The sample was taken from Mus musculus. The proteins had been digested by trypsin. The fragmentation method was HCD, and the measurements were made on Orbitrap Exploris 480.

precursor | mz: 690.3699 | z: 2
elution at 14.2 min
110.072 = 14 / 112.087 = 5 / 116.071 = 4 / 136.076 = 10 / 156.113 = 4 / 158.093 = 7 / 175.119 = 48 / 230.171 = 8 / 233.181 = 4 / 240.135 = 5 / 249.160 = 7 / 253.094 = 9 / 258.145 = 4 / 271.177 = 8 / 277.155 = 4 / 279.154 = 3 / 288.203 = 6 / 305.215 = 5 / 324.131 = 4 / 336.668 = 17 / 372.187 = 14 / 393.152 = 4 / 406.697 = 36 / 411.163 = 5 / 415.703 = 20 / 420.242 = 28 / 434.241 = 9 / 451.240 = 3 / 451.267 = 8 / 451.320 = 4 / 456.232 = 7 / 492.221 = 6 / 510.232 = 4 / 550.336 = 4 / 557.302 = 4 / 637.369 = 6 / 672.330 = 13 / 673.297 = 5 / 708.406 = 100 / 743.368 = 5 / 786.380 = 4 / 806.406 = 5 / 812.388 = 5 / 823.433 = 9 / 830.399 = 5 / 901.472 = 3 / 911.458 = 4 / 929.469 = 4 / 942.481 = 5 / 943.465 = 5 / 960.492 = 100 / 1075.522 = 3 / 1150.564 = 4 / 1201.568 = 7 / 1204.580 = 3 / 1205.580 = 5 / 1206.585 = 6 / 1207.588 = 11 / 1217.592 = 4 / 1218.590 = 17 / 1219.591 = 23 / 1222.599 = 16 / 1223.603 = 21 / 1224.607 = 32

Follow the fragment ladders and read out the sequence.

The precursor m/z of 690.3699 at charge 2+ translates to a neutral mass of 1378.725 Da.

y ladder as read from the C-terminus, with water plus a proton (19.018) as the base:
y1 175.119: +156.101 = R
y2 288.203: +113.084 = L/I
y3 451.267: +163.064 = Y
y4 550.336: +99.069 = V
y5 637.369: +87.033 = S
y6 708.406: +71.037 = A
y7 823.433: +115.027 = D
y8 960.492: +137.059 = H
The whole peptide (MH+) lies 419.24 above the last y ion, matching D with the terminal +304.21

Series: b; read from: N-terminus; start: a proton (1.007):
b1 420.242: +419.235 = D with the terminal +304.21
b2 557.302: +137.060 = H
b3 672.330: +115.028 = D
b4 743.368: +71.038 = A
b5 830.399: +87.031 = S
b6 929.469: +99.070 = V
MH+ minus water minus the last b ion: 432.25 = an unread stretch

The peptide in the match is [TMTpro]-DHDASVYLR, at 1378.717 Da by calculation. Caveat: nothing in these steps tells L from I.

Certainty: near certain
Peak identities:
* 110.07 = H immonium
* 112.09 = R-NH3 immonium
* 136.08 = Y immonium
* 158.09 = y1-NH3
* 175.12 = y1
* 240.14 = ASV-H2O internal
* 249.16 = YL-CO internal
* 253.09 = HD internal
* 258.15 = ASV internal
* 271.18 = y2-NH3
* 277.16 = YL internal
* 288.20 = y2
* 305.22 = tag ion
* 324.13 = HDA internal
* 372.19 = b4++
* 406.70 = b5-H2O++
* 411.16 = HDAS internal
* 415.70 = b5++
* 420.24 = b1
* 434.24 = y3-NH3
* 451.27 = y3
* 456.23 = b6-H2O++
* 550.34 = y4
* 557.30 = b2
* 637.37 = y5
* 672.33 = b3
* 708.41 = y6
* 743.37 = b4
* 806.41 = y7-NH3
* 812.39 = b5-H2O
* 823.43 = y7
* 830.40 = b5
* 901.47 = a6
* 911.46 = b6-H2O
* 929.47 = b6
* 942.48 = y8-H2O
* 943.47 = y8-NH3
* 960.49 = y8